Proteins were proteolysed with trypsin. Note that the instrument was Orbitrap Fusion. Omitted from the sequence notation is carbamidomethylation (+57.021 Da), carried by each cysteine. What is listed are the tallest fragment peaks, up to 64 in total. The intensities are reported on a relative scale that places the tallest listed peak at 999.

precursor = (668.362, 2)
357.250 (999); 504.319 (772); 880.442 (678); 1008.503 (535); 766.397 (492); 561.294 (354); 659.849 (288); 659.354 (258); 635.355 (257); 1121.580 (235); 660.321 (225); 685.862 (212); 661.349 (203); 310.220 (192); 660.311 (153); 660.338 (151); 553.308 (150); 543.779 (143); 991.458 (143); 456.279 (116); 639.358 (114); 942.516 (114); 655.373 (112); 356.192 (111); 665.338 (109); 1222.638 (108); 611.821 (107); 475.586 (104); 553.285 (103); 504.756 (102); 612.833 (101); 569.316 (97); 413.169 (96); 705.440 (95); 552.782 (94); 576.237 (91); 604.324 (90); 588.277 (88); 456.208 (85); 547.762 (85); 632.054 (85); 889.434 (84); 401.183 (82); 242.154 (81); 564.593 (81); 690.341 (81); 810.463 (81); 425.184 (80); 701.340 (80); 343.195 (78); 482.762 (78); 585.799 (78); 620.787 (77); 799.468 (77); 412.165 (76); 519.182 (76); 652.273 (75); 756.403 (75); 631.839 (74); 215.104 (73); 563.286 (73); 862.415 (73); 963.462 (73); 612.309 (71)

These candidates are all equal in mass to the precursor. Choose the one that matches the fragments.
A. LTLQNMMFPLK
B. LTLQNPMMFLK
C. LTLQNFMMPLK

Best fit: A
b and y ions with a match: 12 for A, 9 for B and 10 for C.

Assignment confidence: confident
What each peak is:
357.250: y3
504.319: y4
880.442: y7
1008.503: y8
766.397: y6
561.294: y9^2
659.849: p-NH3^2
659.354: p-H2O^2
635.355: y5
1121.580: y9
553.308: b5-NH3
991.458: y8-NH3
456.279: b4
356.192: int. LQN
1222.638: y10
611.821: y10^2
553.285: y9-NH3^2 13C
504.756: y8^2
552.782: y9-NH3^2
343.195: int. TLQ